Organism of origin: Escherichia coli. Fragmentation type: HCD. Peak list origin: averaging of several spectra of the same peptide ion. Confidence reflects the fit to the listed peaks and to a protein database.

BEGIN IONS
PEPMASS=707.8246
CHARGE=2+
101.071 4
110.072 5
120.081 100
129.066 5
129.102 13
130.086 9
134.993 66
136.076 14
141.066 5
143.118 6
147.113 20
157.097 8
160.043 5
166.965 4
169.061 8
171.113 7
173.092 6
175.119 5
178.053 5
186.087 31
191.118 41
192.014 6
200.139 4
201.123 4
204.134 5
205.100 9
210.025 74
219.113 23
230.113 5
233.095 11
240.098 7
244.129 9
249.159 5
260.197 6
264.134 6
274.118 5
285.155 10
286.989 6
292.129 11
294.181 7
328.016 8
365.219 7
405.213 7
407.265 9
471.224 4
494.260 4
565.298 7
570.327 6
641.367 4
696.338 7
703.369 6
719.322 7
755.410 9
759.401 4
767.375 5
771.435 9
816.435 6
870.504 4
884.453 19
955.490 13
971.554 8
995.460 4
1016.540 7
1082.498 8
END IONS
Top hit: ANFSNNAMAEAFK, probability 0.99
Formula: C61H91N17O20S
Theoretical neutral mass: 1413.6347 Da
Explained intensity: 31%
Cleavages seen: 10 of 12
From protein: Small ribosomal subunit protein bS1 (rpsA, P0AG67)
Location: 540-552
Taxon: Escherichia coli
Residues whose order the peaks leave open: A1-N2
Fragment assignments: 147.11 [y1 +K]; 294.18 [y2 +F]; 365.22 [y3 +A]; 494.26 [y4 +E]; 565.30 [y5 +A]; 696.34 [y6 +M]; 767.38 [y7 +A]; 995.46 [y9 +NN]; 1082.50 [y10 +S]; 186.09 [b2 +AN]; 129.10 [y1-H2O]; 130.09 [y1-NH3]; 169.06 [b2-NH3]; 274.12 [AMA internal]; 120.08 [imm F]